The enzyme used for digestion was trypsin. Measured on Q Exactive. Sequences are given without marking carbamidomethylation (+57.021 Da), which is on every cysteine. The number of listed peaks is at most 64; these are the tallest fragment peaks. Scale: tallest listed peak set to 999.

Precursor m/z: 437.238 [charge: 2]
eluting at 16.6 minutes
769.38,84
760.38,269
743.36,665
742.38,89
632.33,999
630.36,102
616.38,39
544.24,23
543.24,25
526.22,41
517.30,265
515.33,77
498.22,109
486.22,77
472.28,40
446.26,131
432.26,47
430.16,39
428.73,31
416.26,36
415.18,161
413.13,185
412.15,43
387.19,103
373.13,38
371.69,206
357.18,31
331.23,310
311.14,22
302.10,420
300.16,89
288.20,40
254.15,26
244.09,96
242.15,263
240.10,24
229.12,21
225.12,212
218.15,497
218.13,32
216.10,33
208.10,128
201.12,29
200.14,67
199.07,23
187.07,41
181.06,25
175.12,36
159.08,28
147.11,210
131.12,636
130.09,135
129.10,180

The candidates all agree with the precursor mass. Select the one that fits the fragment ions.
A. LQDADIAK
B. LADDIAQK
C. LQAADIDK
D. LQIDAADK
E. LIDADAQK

Candidate A.

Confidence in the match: 0.99
Explained peaks:
| m/z | ion |
|---|---|
| 632.33 | y6 |
| 743.36 | y7-NH3 |
| 218.15 | y2 |
| 302.10 | int(DAD) |
| 331.23 | y3 |
| 760.38 | y7 |
| 517.30 | y5 |
| 242.15 | b2 |
| 225.12 | b2-NH3 |
| 147.11 | y1 |
| 371.69 | y7-H2O++ |
| 129.10 | y1-H2O |
| 415.18 | int(DADI) |
| 130.09 | y1-NH3 |
| 446.26 | y4 |
| 244.09 | int(QD) |
| 742.38 | y7-H2O |
| 300.16 | int(ADI) |
| 200.14 | y2-H2O |
| 526.22 | b5-NH3 |
| 187.07 | int(DA) |
| 430.16 | int(QDAD) |
| 216.10 | int(QD-CO) |
| 357.18 | b3 |
| 428.73 | p-NH3++ |
| 201.12 | y2-NH3 |
| 159.08 | int(DA-CO) |
| 543.24 | b5 |
| 229.12 | int(DI) |